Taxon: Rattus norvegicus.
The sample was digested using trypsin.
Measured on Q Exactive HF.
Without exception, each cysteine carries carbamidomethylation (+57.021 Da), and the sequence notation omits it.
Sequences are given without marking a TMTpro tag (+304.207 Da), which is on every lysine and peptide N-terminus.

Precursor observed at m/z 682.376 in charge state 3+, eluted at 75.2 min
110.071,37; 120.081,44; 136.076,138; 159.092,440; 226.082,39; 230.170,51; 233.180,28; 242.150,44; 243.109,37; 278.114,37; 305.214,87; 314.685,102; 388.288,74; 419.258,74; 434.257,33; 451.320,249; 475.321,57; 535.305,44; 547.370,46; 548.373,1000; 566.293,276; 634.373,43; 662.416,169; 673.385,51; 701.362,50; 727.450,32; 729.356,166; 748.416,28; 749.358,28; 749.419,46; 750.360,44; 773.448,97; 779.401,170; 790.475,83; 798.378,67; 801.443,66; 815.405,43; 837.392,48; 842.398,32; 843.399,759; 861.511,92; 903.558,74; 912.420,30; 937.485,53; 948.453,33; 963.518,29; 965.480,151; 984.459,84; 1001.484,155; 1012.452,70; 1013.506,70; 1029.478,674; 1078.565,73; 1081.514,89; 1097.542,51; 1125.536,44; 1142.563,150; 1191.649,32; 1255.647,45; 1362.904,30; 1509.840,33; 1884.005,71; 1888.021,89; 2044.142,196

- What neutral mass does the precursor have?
  The m/z less the proton mass (1.00728), all multiplied by 3, is 2044.106 Da.

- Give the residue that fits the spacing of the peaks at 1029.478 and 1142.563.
  A gap of 113.085 fits leucine or isoleucine (L/I), residue mass 113.084.

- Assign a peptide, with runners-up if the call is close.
  NM[+15.9949]YNWLLQNPK - firm, 99%

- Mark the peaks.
  - 136.08: Y immonium
- 159.09: W immonium
- 242.15: internal LQ
- 243.11: internal QN
- 278.11: internal YN
- 305.21: whole tag
- 419.26: b1
- 451.32: y1
- 548.37: y2
- 566.29: b2
- 662.42: y3
- 701.36: a3
- 729.36: b3
- 773.45: y4-NH3
- 779.40: b4-CH4SO
- 790.48: y4
- 815.41: a4
- 843.40: b4
- 903.56: y5
- 965.48: b5-CH4SO
- 1001.48: a5
- 1012.45: b5-NH3
- 1029.48: b5
- 1078.57: b6-CH4SO
- 1125.54: b6-NH3
- 1142.56: b6
- 1191.65: b7-CH4SO
- 1255.65: b7

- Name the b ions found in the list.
  b1, b2, b3, b4, b5, b6 and b7.

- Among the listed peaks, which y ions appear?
  y1, y2, y3, y4 and y5.